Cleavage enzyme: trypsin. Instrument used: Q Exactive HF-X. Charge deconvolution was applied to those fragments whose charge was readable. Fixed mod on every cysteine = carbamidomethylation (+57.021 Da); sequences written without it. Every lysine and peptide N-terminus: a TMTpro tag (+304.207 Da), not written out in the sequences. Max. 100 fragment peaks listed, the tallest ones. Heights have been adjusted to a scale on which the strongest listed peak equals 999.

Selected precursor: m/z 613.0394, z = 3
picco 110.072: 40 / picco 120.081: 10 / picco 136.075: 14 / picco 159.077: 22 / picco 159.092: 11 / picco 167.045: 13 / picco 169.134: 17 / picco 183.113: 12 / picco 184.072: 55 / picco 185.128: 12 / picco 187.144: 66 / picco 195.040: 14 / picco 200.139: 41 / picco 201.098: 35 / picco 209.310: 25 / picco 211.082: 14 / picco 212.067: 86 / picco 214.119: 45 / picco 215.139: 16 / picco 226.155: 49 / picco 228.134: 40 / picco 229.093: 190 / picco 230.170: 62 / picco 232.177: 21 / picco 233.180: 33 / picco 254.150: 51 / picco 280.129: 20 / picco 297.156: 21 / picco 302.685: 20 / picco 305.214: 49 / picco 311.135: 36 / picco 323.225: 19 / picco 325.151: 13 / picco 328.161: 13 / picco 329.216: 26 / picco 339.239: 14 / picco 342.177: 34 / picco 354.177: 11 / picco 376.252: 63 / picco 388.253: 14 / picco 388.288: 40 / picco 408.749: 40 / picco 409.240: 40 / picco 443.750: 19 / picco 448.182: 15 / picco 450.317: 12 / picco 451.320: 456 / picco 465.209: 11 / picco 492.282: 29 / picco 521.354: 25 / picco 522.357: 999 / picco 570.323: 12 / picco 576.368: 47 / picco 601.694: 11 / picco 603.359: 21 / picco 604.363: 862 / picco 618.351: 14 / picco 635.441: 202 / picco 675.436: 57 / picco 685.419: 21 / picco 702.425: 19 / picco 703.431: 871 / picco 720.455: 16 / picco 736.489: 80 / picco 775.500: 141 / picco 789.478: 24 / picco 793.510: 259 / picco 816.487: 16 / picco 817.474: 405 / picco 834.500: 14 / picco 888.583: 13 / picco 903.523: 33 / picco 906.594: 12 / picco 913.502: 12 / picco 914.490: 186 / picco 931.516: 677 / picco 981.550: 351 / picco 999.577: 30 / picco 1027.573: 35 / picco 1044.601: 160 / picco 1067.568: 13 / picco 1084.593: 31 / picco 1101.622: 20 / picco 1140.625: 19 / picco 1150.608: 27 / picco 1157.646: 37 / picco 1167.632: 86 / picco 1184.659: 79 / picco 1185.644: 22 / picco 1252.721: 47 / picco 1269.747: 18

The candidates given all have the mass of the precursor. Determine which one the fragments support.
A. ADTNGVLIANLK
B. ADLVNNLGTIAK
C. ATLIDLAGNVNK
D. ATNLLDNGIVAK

ADLVNNLGTIAK, candidate B. Ion types: b and y; matched: 2 for A, 13 for B, 2 for C and 3 for D.

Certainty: almost certain
Fragment annotation: int GT at 159.077, int IA at 185.128, int TI-CO at 187.144, int NL-CO at 200.139, int NN-CO at 201.098, int VN at 214.119, int TI at 215.139, int NL at 228.134, int NN at 229.093, tag ion at 305.214, int VNN at 328.161, int NNL at 342.177, b1 at 376.252, y5-H2O^2+ at 388.253, y1 at 451.320, y2 at 522.357, a3 at 576.368, b3 at 604.363, y3 at 635.441, a4 at 675.436, b4-H2O at 685.419, b4 at 703.431, y4 at 736.489, y5-H2O at 775.500, a5 at 789.478, y5 at 793.510, b5 at 817.474, y6-H2O at 888.583, a6 at 903.523, y6 at 906.594, b6-H2O at 913.502, b6-NH3 at 914.490, b6 at 931.516, b7-NH3 at 1027.573, b7 at 1044.601, b8-NH3 at 1084.593, b8 at 1101.622, b9-H2O at 1184.659, b9-NH3 at 1185.644